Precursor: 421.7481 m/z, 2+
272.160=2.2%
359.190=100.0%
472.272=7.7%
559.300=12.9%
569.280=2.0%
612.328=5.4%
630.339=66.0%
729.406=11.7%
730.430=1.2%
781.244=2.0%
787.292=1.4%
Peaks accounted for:
272.160: int ASI
359.190: y3
472.272: y4
559.300: y5
612.328: y6-H2O
630.339: y6
729.406: y7
Peptide candidates:
1. LVASIPDK, secure
Mods: none; Molecular formula: C38H67N9O12; Monoisotopic mass: 841.4909 Da; Mass error: -11.0 ppm; Protein match: Laccase BP76 (A0A0S3AND7); Residues: 413-420; Observed mass: 841.482 Da; Specificity: one end was not made by the enzyme

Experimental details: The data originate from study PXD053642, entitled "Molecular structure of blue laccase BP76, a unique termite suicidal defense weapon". Taxon: Neocapritermes taracua. Purified BP76 reduced with TCEP, alkylated with chloroacetamide, digested with LysC then trypsin; nanoLC on C18 (5–35% ACN, 35 min) coupled to timsTOF SCP, positive-mode DDA PASEF. The enzyme used for digestion was trypsin. The instrument used was timsTOF SCP.